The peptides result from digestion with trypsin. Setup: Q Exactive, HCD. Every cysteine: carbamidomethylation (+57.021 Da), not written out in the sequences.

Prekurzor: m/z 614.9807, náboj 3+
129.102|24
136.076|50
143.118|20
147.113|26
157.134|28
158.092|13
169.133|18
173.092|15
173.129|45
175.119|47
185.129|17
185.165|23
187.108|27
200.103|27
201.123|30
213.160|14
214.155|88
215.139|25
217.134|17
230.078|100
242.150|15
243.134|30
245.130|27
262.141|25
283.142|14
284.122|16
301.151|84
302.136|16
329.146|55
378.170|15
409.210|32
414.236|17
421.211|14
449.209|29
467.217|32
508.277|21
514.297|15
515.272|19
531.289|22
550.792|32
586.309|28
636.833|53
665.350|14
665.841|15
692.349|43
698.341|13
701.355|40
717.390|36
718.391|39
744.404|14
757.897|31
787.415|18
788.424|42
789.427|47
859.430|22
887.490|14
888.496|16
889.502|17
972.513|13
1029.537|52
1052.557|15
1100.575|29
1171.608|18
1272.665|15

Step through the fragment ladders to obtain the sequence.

Converting the precursor at m/z 614.9807 (3+) to neutral mass gives 1841.920 Da.

y ladder (C-terminus first), start = water + proton (19.018):
y1 147.113: +128.095 = K
y2 262.141: +115.028 = D
y3 409.210: +147.069 = F
y4 508.277: +99.067 = V
y6 744.404: +236.127 = maybe H + V; order not shown
y7 859.430: +115.026 = D
y8 972.513: +113.083 = L/I
y9 1029.537: +57.024 = G
y10 1100.575: +71.038 = A
y11 1171.608: +71.033 = A
y12 1272.665: +101.057 = T
Spacing between the final y ion and MH+: 570.26 = an unresolved gap

The b series is read from the N-terminus and starts from a proton (1.007):
b 230.078: +229.071 = maybe D + N; order not shown
b 329.146: +99.068 = V

From b 329.146, y 1272.665 and the neutral mass: 242.12 = maybe E + L/I, or K + N; order not shown

So far the sequence reads {229.071}V{242.12}TAAGLD{236.127}VFDK, with masses in place of the unread parts. I and L are not distinguished.

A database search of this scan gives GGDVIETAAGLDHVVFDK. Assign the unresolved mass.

229.071 = GGD (calculated 229.070)
242.12 = IE (calculated 242.127)
236.127 = HV (calculated 236.127)
The peptide's calculated mass is 1841.916 Da.

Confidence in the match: 0.99
Identified fragments:
230.078  b3
301.151  a4
329.146  b4
636.833  y12^2
1029.537  y9
692.349  y13-H2O^2
701.355  y13^2
409.210  y3
550.792  y10^2
757.897  y14^2
1100.575  y10
586.309  y11^2
200.103  int AAG
147.113  y1
262.141  y2
129.102  y1-H2O
859.430  y7
508.277  y4
515.272  y9^2
1171.608  y11
302.136  int ETA
1272.665  y12
242.150  int AGL
744.404  y6
421.211  y7-H2O^2
972.513  y8